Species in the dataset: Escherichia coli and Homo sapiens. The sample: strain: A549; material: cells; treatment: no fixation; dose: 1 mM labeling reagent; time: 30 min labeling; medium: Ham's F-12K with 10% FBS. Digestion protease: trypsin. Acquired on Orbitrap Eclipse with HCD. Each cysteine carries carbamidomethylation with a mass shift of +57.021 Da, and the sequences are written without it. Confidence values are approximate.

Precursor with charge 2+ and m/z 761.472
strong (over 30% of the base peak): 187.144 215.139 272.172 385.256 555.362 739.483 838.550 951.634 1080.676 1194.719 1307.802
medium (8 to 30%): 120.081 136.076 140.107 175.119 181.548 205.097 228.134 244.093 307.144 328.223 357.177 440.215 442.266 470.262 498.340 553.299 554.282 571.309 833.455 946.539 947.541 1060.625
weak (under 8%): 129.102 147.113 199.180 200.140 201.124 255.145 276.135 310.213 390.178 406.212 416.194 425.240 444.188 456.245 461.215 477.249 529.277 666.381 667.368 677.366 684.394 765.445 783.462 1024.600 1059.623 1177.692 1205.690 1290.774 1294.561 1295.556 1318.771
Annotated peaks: 175.12 (y1), 272.17 (y2), 385.26 (y3), 498.34 (y4), 555.36 (y5), 739.48 (y6), 838.55 (y7), 951.63 (y8), 1080.68 (y9), 1194.72 (y10), 1307.80 (y11), 215.14 (b2), 328.22 (b3), 442.27 (b4), 571.31 (b5), 684.39 (b6), 783.46 (b7), 1024.60 (b9), 255.15 (y2-NH3), 1177.69 (y10-NH3), 1290.77 (y11-NH3), 310.21 (b3-H2O), 425.24 (b4-NH3), 553.30 (b5-H2O), 554.28 (b5-NH3), 666.38 (b6-H2O), 667.37 (b6-NH3), 765.45 (b7-H2O), 187.14 (a2), 200.14 (IN-CO internal), 228.13 (IN internal), 244.09 (NE internal), 357.18 (INE internal), 456.25 (NELV internal), 470.26 (LINE internal)
Ranked matches:
- TLINELVK[+56.0262]GILPR 90%
Formula: C70H124N18O19
Calculated monoisotopic mass: 1520.9290 Da
Explained intensity: 78%
Bonds covered: 11 of 12
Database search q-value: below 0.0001
Taxon: Homo sapiens
Precursor neutral mass: 1520.929 Da